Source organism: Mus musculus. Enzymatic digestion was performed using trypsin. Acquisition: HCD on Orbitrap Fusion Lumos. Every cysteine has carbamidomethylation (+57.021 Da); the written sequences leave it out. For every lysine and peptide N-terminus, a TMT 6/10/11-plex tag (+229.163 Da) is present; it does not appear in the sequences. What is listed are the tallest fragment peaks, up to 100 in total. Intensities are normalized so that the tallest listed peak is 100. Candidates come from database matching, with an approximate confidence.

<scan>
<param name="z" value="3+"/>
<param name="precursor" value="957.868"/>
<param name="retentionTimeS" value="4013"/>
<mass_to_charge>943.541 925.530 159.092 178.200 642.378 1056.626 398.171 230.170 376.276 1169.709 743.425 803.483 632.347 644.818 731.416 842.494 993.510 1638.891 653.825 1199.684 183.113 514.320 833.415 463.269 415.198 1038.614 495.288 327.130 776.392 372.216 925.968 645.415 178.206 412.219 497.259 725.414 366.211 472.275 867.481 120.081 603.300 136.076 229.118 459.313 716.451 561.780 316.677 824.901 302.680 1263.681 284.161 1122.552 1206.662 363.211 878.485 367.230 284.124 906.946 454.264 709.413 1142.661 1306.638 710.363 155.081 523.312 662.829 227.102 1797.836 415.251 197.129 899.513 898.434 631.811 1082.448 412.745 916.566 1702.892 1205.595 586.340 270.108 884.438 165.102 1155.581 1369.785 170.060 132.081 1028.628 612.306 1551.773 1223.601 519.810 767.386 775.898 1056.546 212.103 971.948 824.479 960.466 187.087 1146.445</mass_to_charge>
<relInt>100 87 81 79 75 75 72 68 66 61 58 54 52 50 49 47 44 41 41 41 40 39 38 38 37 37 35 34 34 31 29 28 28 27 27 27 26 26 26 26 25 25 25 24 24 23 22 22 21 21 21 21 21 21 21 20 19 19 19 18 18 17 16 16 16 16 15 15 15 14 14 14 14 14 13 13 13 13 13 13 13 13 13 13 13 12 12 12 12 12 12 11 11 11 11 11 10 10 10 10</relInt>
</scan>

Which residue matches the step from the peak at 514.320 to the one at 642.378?
gap=128.058; residue=glutamine (Q); residue mass=128.059

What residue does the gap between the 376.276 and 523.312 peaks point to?
With a residue mass of 147.035, methionine (M) with oxidation matches the gap of 147.036.

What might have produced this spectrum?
{"AGGVQTVTLIPGDGIGPEISASVM(+15.99)K": "99%"}

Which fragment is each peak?
m/z 376.28: y1
m/z 523.31: y2
m/z 709.41: y4
m/z 867.48: y6
m/z 1206.66: y9
m/z 1263.68: y10
m/z 632.35: y10++
m/z 1702.89: y15
m/z 415.25: b3
m/z 514.32: b4
m/z 642.38: b5
m/z 743.43: b6
m/z 842.49: b7
m/z 943.54: b8
m/z 1056.63: b9
m/z 1169.71: b10
m/z 459.31: y2-CH4SO
m/z 645.42: y4-CH4SO
m/z 716.45: y5-CH4SO
m/z 803.48: y6-CH4SO
m/z 916.57: y7-CH4SO
m/z 1142.66: y9-CH4SO
m/z 1199.68: y10-CH4SO
m/z 1369.79: y12-CH4SO
m/z 1638.89: y15-CH4SO
m/z 725.41: b6-H2O
m/z 824.48: b7-H2O
m/z 925.53: b8-H2O
m/z 1038.61: b9-H2O
m/z 1028.63: a9
m/z 270.11: internal-PGD
m/z 284.12: internal-GPE
m/z 327.13: internal-PGDG
m/z 230.17: intact tag